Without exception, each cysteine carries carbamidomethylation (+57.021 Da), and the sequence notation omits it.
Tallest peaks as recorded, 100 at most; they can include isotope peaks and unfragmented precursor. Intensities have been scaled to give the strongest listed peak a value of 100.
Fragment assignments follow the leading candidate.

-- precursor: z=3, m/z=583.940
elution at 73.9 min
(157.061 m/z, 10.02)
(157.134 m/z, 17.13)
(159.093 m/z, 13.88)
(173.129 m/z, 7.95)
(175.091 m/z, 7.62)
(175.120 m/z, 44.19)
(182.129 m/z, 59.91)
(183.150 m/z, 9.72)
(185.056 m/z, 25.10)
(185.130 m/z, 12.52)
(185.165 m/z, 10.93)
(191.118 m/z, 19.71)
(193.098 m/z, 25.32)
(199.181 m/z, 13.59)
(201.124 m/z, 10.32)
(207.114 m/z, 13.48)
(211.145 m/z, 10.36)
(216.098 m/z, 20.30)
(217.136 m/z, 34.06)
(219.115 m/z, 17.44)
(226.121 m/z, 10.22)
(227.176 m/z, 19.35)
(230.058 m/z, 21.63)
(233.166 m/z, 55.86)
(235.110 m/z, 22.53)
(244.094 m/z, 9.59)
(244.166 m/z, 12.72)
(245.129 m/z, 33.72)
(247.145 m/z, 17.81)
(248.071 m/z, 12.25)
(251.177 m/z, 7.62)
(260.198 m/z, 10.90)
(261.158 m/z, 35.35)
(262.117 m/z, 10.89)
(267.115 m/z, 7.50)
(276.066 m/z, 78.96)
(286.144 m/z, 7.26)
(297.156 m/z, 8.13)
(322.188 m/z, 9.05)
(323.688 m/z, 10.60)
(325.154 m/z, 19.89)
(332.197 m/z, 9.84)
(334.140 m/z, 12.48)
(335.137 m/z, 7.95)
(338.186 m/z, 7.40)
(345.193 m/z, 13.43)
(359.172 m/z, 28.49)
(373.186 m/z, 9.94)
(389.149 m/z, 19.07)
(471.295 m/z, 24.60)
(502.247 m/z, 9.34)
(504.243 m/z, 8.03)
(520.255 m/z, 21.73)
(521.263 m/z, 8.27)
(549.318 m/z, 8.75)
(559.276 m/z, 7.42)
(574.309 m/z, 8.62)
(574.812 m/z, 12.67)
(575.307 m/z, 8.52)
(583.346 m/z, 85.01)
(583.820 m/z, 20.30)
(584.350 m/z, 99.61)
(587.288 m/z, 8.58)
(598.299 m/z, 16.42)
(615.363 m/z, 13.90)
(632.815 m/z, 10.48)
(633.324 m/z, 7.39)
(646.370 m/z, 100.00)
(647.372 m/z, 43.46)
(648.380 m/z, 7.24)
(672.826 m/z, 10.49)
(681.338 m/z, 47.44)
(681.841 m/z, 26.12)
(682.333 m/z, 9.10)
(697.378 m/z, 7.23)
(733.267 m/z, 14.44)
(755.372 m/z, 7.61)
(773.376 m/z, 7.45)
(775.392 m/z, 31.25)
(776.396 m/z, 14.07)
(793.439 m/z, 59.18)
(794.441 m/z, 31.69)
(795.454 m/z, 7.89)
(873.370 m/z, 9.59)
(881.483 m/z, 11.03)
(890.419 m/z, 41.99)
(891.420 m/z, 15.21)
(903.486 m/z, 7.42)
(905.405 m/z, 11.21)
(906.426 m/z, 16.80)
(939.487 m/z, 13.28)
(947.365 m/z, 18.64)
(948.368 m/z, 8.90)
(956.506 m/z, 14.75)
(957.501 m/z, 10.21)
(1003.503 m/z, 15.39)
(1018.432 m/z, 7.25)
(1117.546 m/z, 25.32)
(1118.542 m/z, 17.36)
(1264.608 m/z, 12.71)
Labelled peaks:
244.166	y2 +PK
615.363	y5 +SQR
775.392	y6 +C
890.419	y7 +D
1003.503	y8 +L
1117.546	y9 +N
559.276	y9²⁺
1264.608	y10 +F
632.815	y10²⁺
681.338	y11²⁺ +P
276.066	b2 +CD
389.149	b3 +L
672.826	y11-NH3²⁺
248.071	a2
359.172	internal PFN
587.288	internal PFNLD
681.841	y11²⁺ iso1
776.396	y6 iso1
891.420	y7 iso1
1118.542	y9 iso1
Rank 1: CDLPFNLDCSQRPK (very strong, 99%)
PTMs: only the fixed ones | Formula: C73H116N22O24S2 | Source protein: Chitin-binding type-2 domain-containing protein (A0A8R2ARX6) | Order taken from the database: C1-D2, S10-R12, P13-K14

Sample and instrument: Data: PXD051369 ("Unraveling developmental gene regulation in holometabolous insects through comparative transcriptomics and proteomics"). Origin (species): Bombyx mori. The sample: material: whole animal; time: pupa, day 3 post-pupation; stage: pupa. The protease here was trypsin. Precursors were fragmented using HCD; instrument: Orbitrap Exploris 480.